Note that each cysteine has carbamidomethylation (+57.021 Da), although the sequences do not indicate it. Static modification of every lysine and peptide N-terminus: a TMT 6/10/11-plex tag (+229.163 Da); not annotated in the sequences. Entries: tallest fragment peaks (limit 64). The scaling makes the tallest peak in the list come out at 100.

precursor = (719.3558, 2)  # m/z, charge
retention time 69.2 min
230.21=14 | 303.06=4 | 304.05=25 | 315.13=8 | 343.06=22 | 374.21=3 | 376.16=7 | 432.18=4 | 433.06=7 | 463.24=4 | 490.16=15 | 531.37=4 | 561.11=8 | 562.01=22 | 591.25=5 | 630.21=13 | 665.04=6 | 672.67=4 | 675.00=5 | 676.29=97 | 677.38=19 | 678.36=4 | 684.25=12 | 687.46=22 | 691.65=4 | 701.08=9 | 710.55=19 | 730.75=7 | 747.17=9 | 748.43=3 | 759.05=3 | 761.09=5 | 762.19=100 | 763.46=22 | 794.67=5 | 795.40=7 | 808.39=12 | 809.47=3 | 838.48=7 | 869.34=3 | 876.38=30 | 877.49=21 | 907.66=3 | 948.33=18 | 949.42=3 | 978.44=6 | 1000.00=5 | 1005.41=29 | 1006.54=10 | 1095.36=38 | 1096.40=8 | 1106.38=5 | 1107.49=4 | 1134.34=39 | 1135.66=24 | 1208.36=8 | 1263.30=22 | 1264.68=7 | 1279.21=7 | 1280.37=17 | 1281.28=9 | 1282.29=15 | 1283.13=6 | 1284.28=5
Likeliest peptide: LFADAEEEQ(deam)R (0.90)
Chemical formula: C59[13C]4H97N14[15N]O23
Precursor error: -1.1 ppm
Cleavages seen: 7 of 9
Residues whose order the peaks leave open: A5-E6, Q9-R10
Peak identities: 304.05 = y2, 315.13 = a1, 343.06 = b1, 433.06 = y3, 490.16 = b2, 561.11 = b3, 562.01 = y4, 676.29 = b4, 677.38 = b4 13C, 710.55 = prec-H2O 2+, 762.19 = y6, 876.38 = b6, 877.49 = b6 13C, 948.33 = y8, 949.42 = y8 13C, 1005.41 = b7, 1006.54 = b7 13C, 1095.36 = y9, 1096.40 = y9 13C, 1106.38 = a8, 1134.34 = b8

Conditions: The study's record names Homo sapiens and Mus musculus. Experimental condition: material: hippocampus; tmt channels: Ubqln2 knockout and wild type littermates mixed; method: TMT10-plex SPS-MS3, Orbitrap Fusion; fraction: 12. enzyme=trypsin. The fragments were produced by CID. Fragment tolerance: 0.5 m/z.